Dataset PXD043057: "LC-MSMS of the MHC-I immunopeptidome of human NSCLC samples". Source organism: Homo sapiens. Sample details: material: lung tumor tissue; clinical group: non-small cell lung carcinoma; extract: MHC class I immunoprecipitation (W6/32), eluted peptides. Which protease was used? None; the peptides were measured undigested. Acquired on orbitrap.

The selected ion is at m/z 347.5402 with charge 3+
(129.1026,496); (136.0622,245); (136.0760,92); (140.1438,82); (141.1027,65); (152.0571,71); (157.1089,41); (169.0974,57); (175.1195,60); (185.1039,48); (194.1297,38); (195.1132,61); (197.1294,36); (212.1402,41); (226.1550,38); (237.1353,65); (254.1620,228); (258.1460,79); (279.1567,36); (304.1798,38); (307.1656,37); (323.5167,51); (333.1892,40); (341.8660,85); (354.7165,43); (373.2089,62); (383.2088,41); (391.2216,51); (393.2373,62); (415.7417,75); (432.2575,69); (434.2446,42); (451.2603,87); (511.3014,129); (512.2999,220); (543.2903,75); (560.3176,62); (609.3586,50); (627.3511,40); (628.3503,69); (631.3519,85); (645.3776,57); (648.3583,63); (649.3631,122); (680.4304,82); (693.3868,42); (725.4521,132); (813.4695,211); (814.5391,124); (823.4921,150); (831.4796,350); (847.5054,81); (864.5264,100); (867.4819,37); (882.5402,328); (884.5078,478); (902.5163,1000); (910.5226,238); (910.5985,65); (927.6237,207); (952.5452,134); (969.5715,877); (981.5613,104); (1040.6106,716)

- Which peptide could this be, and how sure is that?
  RPRAQVRSA (very high, 99%)

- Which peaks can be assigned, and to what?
  b2-17 at 237.1353, b2 at 254.1620, y3 at 333.1892, precursor-17^3 at 341.8660, b6^2 at 354.7165, b3-17 at 393.2373, y4 at 432.2575, y8-17^2 at 434.2446, y5-17 at 543.2903, y5 at 560.3176, b5 at 609.3586, y6 at 631.3519, b7-17 at 847.5054, b7 at 864.5264, y8-17 at 867.4819, y8 at 884.5078, precursor at 1040.6106

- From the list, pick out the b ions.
  b2, b5, b6 and b7.